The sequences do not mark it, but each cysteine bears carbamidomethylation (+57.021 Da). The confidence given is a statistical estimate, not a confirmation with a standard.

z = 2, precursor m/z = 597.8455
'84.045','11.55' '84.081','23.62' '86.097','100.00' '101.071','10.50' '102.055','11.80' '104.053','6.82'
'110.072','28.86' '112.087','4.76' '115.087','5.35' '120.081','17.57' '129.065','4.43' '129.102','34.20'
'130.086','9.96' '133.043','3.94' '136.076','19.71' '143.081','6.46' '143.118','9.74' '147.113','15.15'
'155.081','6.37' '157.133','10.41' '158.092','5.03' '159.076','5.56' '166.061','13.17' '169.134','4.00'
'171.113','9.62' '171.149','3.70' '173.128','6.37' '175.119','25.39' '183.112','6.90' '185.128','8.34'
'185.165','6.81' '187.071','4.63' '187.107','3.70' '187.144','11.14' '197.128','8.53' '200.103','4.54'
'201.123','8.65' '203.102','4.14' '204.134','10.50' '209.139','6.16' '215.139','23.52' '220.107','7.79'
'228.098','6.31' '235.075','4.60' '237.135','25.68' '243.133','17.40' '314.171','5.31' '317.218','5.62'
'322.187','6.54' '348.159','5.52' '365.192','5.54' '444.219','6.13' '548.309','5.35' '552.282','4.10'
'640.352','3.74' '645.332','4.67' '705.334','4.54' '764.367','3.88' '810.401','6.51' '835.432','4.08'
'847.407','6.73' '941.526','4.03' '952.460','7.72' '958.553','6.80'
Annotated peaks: {"147.113": "y1 +K", "204.134": "y2 +G", "317.218": "y3 +L", "958.553": "y9", "548.309": "y10²⁺ +H", "237.135": "b2 +VH", "365.192": "b3 +Q", "129.102": "y1-H2O", "130.086": "y1-NH3", "187.107": "y2-NH3", "322.187": "y6-NH3²⁺", "941.526": "y9-NH3", "209.139": "a2", "84.045": "Imm-E-H2O", "84.081": "Imm-K-NH3", "86.097": "Imm-L/I", "101.071": "Imm-Q", "102.055": "Imm-E", "110.072": "Imm-H"}
Putative peptide: VHQAVLTELGK - 99%
Calculated monoisotopic mass: 1193.6768 Da
Mass error: -0.3 ppm
Backbone bonds with an ion: 6 of 10
Source protein: peptidylprolyl isomerase (PANT1444_LOCUS20519, A0A7S0I4M1)
Species: Phaeocystis antarctica
Observed mass: 1193.676 Da

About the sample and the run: Source species: Phaeocystis antarctica. The sample was digested using trypsin. Measured on Q Exactive.